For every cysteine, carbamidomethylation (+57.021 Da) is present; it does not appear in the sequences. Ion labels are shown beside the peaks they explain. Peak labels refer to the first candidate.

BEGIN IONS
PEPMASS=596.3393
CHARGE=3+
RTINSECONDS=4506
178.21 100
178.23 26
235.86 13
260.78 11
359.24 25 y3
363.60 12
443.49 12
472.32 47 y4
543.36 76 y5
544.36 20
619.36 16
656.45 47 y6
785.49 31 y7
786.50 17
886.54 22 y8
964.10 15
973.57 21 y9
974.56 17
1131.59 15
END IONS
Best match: GGVGK[+114.0429]STISTELALALR
Confidence: good, 90%
Alternative assignments: none close
Mods: a diglycine remnant of ubiquitin on K5 | Molecular formula: C76H135N23O26 | Matched intensity: 50% | Backbone bonds with an ion: 7 of 16 | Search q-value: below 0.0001 | Taxon: Homo sapiens | Neutral mass: 1785.996 Da | Order not fixed by the main ion series: G1-I8, A15-R17

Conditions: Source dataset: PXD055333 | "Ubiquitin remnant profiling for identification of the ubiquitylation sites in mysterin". Sample source (organism): Homo sapiens. Sample conditions: strain: HEK293T; material: cells; genotype: mysterin RING finger and ATPase mutant (H4014N/K2426A/K2775A) overexpression; extract: K-ε-GG ubiquitin remnant peptide enrichment. Enzyme: trypsin. Fragmentation by HCD; spectra measured on Orbitrap Fusion Lumos.